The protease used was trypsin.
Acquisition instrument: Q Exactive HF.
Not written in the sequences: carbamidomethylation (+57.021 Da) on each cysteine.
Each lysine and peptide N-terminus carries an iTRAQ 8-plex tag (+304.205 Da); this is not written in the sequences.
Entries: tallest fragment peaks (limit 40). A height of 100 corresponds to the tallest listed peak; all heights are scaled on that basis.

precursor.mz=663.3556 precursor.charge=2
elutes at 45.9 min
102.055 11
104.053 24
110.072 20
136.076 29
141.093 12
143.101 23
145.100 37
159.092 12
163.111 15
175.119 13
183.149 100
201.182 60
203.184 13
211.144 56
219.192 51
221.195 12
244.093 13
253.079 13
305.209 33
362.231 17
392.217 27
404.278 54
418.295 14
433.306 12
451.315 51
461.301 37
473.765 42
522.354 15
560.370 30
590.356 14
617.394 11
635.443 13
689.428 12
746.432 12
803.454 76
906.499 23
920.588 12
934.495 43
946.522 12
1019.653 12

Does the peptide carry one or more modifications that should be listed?
Negative.

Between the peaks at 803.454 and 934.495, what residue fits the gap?
Observed difference: 131.041. Matching residue: methionine (M). Residue mass: 131.040.

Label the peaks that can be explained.
y3 +PIY = 392.22 | b1 +G = 362.23 | b2 +V = 461.30 | b3 +V = 560.37 | b4 +G = 617.39 | b5 +E = 746.43 | b6 +G = 803.45 | b7 +M = 934.50 | a2 = 433.31 | a7 = 906.50 | internal-GEG = 244.09 | immonium E = 102.06 | immonium M = 104.05 | immonium Y = 136.08 | tag ion = 305.21

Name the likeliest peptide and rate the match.
#1 GVVGEGMPIY (0.99)